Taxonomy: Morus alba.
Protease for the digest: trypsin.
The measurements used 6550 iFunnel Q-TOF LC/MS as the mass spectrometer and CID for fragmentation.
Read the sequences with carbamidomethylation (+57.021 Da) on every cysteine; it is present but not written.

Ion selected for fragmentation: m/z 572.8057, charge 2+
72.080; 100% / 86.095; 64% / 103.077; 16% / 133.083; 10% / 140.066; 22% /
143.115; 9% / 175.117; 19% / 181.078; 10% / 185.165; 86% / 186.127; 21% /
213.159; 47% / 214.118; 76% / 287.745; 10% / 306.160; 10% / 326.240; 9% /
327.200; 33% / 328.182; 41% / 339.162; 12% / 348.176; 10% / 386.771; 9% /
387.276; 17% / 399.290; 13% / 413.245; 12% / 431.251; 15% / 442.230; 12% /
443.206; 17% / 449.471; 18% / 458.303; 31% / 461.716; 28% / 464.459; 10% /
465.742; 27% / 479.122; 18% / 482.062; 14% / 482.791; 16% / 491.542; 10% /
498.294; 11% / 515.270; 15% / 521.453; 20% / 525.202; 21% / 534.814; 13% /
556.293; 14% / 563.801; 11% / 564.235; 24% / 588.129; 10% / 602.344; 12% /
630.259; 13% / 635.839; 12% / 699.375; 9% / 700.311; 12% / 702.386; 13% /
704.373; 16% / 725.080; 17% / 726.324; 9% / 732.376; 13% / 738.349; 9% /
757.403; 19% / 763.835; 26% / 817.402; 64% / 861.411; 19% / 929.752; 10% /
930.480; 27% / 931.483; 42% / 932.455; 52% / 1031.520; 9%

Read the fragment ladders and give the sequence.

With m/z 572.8057 and charge 2+, the precursor has a neutral mass of 1143.597 Da.

y ions in order from the C-terminus, measured from water plus a proton (19.018):
y1 175.117: +156.099 = R
y2 306.160: +131.043 = M
y(n) 732.376: +426.216 = an open gap
y(n) 861.411: +129.035 = E
y(n) 932.455: +71.044 = A
y(n) 1031.520: +99.065 = V
Subtracting the last y ion from MH+: 113.08 = L/I

b series | from N-terminus | start H+ (1.007):
b2 213.159: +212.152 = a gap, perhaps L/I + V
b4 413.245: +200.086 = a gap, perhaps A + E

From these steps alone: LVAE(426.216 Da)MR. L is written for L/I.

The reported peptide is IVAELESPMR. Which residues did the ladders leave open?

The gap of 426.216 is LESP, calculated 426.211.
Calculated mass 1143.596 Da; observed 1143.597 Da.

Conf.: fairly confident, 90%
Ions assigned:
175.117,y1
306.160,y2
732.376,y6
861.411,y7
932.455,y8
1031.520,y9
213.159,b2
413.245,b4
185.165,a2
563.801,prec-H2O^2
72.080,V immonium
86.095,L/I immonium